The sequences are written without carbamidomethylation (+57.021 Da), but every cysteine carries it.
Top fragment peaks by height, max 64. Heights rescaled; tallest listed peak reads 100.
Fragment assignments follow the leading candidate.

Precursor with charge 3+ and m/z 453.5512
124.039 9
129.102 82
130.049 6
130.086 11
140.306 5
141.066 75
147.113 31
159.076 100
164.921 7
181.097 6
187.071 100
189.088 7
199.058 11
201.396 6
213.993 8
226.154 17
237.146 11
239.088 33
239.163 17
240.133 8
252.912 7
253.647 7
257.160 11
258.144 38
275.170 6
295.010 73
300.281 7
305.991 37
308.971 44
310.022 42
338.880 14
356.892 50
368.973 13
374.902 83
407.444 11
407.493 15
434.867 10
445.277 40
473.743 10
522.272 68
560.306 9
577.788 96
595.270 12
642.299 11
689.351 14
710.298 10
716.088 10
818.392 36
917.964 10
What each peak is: y1-H2O = 129.102; y1-NH3 = 130.086; y1 = 147.113; a2 = 159.076; b2 = 187.071; int. PK = 226.154; y2-H2O = 257.160; y2-NH3 = 258.144; y2 = 275.170; y4 = 445.277; y8++ = 473.743; y9++ = 522.272; y5 = 560.306; y10-H2O++ = 577.788; y11-H2O++ = 642.299; y6 = 689.351; y7 = 818.392
Peptide call: GEEPKEEN[Deamidated]GLQK
Confidence: 0.99
Modifications: deamidation on N8 | Formula: C56H91N15O24 | Monoisotopic mass: 1357.6361 Da | Error: -3.2 ppm | Bond coverage: 9 of 11 | Protein match: BRCA1-A complex subunit RAP80 (UIMC1, Q96RL1) | Location: 48-59 | Measured neutral mass: 1357.632 Da | Order not shown by the fragments: G1-E2, G9-L10

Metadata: The sample originates from Homo sapiens. Fragmentation type: HCD.